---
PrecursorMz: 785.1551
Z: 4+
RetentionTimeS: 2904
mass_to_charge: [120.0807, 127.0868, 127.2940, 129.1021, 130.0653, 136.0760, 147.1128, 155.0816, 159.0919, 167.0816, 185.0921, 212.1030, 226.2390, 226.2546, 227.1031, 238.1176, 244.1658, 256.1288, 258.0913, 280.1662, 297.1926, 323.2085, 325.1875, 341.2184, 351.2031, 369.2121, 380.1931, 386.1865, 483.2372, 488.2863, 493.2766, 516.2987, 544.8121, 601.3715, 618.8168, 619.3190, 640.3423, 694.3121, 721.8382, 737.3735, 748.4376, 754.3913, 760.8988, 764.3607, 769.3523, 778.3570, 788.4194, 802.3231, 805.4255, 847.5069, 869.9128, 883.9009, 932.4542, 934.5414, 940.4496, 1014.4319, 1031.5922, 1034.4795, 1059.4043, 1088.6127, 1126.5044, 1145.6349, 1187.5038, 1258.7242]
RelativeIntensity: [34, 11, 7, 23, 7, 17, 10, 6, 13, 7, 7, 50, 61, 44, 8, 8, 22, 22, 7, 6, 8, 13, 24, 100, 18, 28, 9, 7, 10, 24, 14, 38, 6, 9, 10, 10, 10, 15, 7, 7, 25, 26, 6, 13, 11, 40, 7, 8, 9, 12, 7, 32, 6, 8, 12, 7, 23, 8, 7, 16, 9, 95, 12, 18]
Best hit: GPTIKPC[+57.0215]PPC[+57.0215]KC[+47.9847]PAPNLLGGPSVFIFPPK [very likely, 90%]
Modified residues: carbamidomethylation on C7, carbamidomethylation on C10 and trioxidation on C12
Molecular formula: C143H225N35O38S3
Monoisotopic mass: 3136.5912 Da
Error: +0.0 ppm
Bonds covered: 20 of 28
Neutral mass: 3136.591 Da
Stretches of unproven order: G1-P2, K5-C7, P8-K11, P13-A14, P15-N16
Matched peaks:
F immonium: 120.0807
a2+: 127.0868
y1-H2O+: 129.1021
y1+: 147.1128
b2+: 155.0816
PS-H2O internal: 167.0816
PS internal: 185.0921
PN internal: 212.1030
b3-H2O+: 238.1176
y2+: 244.1658
b3+: 256.1288
PC[+57.0215] internal: 258.0913
y3-H2O+: 323.2085
PNL internal: 325.1875
y3+: 341.2184
b4-H2O+: 351.2031
b4+: 369.2121
PAPN internal: 380.1931
KPC[+57.0215] internal: 386.1865
KPC[+57.0215]P internal: 483.2372
y4+: 488.2863
PAPNL internal: 493.2766
y9++: 516.2987
y10++: 544.8121
y5+: 601.3715
b11++: 618.8168
b11++ isotope: 619.3190
b12++: 694.3121
y6+: 748.4376
b7+: 754.3913
b14-H2O++: 769.3523
b14++: 778.3570
y7+: 847.5069
b16++: 883.9009
y8+: 934.5414
b17++: 940.4496
y9+: 1031.5922
y10+: 1088.6127
y11+: 1145.6349
y12+: 1258.7242

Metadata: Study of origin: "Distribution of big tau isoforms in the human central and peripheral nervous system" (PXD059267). The sample originates from Homo sapiens. Digestion was done with trypsin. Tandem mass spectra were obtained on Orbitrap Exploris 480 by means of HCD fragmentation.